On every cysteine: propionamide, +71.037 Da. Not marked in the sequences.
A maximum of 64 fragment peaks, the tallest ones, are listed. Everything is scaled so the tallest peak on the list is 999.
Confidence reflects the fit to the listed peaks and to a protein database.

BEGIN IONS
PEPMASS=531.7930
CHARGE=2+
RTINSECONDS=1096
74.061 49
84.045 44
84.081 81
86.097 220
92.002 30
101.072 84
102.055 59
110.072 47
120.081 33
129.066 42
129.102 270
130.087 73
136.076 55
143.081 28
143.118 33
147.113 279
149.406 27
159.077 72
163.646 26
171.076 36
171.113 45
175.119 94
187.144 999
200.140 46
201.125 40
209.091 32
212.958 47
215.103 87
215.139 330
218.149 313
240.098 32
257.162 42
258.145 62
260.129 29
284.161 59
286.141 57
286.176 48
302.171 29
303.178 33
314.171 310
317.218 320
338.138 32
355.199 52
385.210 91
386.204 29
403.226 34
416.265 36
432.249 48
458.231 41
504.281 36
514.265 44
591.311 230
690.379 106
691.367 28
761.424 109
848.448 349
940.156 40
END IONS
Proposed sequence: TLSAVSTQQK, probability 0.99
Elemental formula: C44H79N13O17
Monoisotopic mass: 1061.5717 Da
Bond coverage: 7 of 9
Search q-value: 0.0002
Protein's organism: Bos taurus
Measured neutral mass: 1061.571 Da
Order not fixed by the main ion series: T1-L2
Peak identities: y1 147.113, y3 403.226, y4 504.281, y5 591.311, y6 690.379, y7 761.424, y8 848.448, b2 215.139, b3 302.171, y1-H2O 129.102, y1-NH3 130.087, y2-H2O 257.162, y2-NH3 258.145, y3-NH3 386.204, b3-H2O 284.161, b4-H2O 355.199, a1 74.061, a2 187.144, internal-AV-CO 143.118, internal-SA 159.077, internal-AV 171.113, internal-LS 201.125, immonium Q-NH3 84.045, immonium K-NH3 84.081, immonium L/I 86.097, immonium Q 101.072

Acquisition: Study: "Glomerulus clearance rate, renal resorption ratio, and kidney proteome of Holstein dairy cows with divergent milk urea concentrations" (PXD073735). Material from Bos taurus was analysed. Conditions of this sample: strain: German Holstein; material: kidney cortex and medulla; medium: total mixed ration, 15% crude protein. Proteolysis was carried out with trypsin. Instrument | Q Exactive HF.